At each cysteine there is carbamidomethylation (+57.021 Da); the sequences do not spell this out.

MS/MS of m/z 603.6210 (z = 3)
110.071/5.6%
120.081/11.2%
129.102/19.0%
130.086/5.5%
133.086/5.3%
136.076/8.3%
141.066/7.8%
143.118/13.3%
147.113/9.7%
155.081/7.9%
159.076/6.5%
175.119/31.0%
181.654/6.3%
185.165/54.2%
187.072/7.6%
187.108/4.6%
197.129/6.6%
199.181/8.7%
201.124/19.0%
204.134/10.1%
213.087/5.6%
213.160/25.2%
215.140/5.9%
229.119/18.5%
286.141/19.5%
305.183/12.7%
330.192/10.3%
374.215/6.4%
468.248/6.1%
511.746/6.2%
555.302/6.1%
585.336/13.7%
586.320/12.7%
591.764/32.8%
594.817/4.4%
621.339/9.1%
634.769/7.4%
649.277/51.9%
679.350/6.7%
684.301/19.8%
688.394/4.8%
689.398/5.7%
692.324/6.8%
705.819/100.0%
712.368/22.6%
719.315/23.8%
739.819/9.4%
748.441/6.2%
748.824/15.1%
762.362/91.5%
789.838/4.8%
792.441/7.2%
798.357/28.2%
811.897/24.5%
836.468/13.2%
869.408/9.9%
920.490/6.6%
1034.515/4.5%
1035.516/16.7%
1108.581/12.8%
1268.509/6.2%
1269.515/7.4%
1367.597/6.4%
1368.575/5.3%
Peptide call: ADVLLDCFRPGTCER, firm, 99%
Modifications: only the fixed ones | Chemical formula: C75H121N23O25S2 | Monoisotopic mass: 1807.8345 Da | Precursor mass error: +3.7 ppm | Share of listed intensity explained: 56% | Bonds covered: 9 of 14 | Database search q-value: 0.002 | Protein match: Alpha-methylacyl-CoA racemase (far, I6Y8Y0) | Location: 79-93 | Neutral mass: 1807.841 Da | Residues whose order the peaks leave open: F8-R9, P10-E14
Fragment annotation:
| m/z | ion |
|---|---|
| 120.081 | Imm-F |
| 155.081 | internal PG |
| 159.076 | a2 |
| 175.119 | y1 |
| 185.165 | internal VL-CO |
| 187.072 | b2 |
| 201.124 | internal LD-CO |
| 213.160 | internal VL |
| 229.119 | internal LD |
| 286.141 | b3 |
| 511.746 | y8++ |
| 591.764 | y9++ |
| 649.277 | y10++ |
| 705.819 | y11++ |
| 719.315 | y6 |
| 762.362 | y12++ |
| 811.897 | y13++ |
| 869.408 | y14++ |

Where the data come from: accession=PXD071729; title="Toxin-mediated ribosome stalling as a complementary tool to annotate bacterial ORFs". Sampled organism(s): Mycobacterium tuberculosis H37Rv. The digestion used trypsin. Mass spectrometer: Orbitrap Eclipse.